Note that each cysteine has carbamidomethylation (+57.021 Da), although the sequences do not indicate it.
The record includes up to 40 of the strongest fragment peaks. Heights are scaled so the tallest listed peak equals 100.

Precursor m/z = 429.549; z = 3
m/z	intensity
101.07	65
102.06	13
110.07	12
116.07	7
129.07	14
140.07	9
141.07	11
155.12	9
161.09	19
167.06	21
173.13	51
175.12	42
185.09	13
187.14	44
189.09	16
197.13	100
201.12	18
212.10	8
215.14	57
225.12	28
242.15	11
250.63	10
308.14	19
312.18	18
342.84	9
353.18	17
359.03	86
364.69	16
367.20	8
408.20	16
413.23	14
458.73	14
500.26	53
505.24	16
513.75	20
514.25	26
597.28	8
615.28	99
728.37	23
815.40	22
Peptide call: ELQTSIDSTHR 99%
Mods: none; Molecular formula: C52H87N17O21; Calculated monoisotopic mass: 1285.6262 Da; Explained intensity: 67%; Bonds covered: 8 of 10; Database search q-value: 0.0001; Protein's organism: Myxococcus xanthus
Fragment matches: 101.07 -> immonium Q; 102.06 -> a1; 110.07 -> immonium H; 161.09 -> TS-28 internal; 173.13 -> SI-28 internal; 175.12 -> y1; 189.09 -> TS internal; 201.12 -> SI internal; 215.14 -> a2; 225.12 -> b2-18; 242.15 -> LQ internal; 250.63 -> y4(2+); 308.14 -> y5(2+); 312.18 -> y2; 353.18 -> b3-18; 364.69 -> y6(2+); 408.20 -> y7(2+); 413.23 -> y3; 458.73 -> y8(2+); 500.26 -> y4; 513.75 -> y9-18(2+); 514.25 -> y9-17(2+); 597.28 -> y5-18; 615.28 -> y5; 728.37 -> y6; 815.40 -> y7

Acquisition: The specimen is from Myxococcus xanthus DK 1622. Conditions of this sample: strain: DK1622 derivative. Proteolytic enzyme: trypsin. The instrument in this experiment was Q Exactive.